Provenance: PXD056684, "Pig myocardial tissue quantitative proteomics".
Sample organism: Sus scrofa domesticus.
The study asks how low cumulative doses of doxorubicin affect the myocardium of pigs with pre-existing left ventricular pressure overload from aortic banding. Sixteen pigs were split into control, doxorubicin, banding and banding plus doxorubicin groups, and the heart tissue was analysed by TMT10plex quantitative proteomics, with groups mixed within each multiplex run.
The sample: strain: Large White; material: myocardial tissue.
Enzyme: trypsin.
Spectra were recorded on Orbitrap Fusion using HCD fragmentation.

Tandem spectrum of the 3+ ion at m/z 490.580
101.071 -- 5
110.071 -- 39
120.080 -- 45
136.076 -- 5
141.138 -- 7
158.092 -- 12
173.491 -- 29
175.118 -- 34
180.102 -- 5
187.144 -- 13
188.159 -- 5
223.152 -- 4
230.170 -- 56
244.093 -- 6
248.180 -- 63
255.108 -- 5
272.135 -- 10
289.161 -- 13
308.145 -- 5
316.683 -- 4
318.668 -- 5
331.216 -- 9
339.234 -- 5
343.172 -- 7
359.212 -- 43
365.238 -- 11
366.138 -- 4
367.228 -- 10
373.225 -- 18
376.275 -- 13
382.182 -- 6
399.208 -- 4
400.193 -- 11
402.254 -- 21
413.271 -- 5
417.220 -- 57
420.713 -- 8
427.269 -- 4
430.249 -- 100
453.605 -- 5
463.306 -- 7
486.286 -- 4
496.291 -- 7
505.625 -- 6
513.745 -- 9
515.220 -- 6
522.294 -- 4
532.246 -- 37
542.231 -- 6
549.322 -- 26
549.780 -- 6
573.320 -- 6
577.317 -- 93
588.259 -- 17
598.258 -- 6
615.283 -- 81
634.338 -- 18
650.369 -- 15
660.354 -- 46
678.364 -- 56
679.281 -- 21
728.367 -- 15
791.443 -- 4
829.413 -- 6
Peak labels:
101.071  Q immonium
120.080  F immonium
158.092  y1-NH3
175.118  y1
230.170  whole tag
244.093  internal-DQ
272.135  y2-NH3
289.161  y2
331.216  a1
359.212  b1
399.208  y3-H2O
400.193  y3-NH3
402.254  a2
417.220  y3
430.249  b2
515.220  y4-NH3
532.246  y4
549.322  a3
577.317  b3
615.283  y5-CH4SO
650.369  a4
660.354  b4-H2O
678.364  b4
679.281  y5
728.367  y6-CH4SO
791.443  b5
829.413  y7-CH4SO
Possible sequences: {"(+229.16)-EAFTIM(+15.99)DQNR": "90%", "(+229.16)-EAFTLM(+15.99)DQNR": "5%"}
These differ only by I and L, which have the same mass.
Mods: a TMT 6/10/11-plex tag on the N-terminus and oxidation on M6
Bonds covered: 9 of 9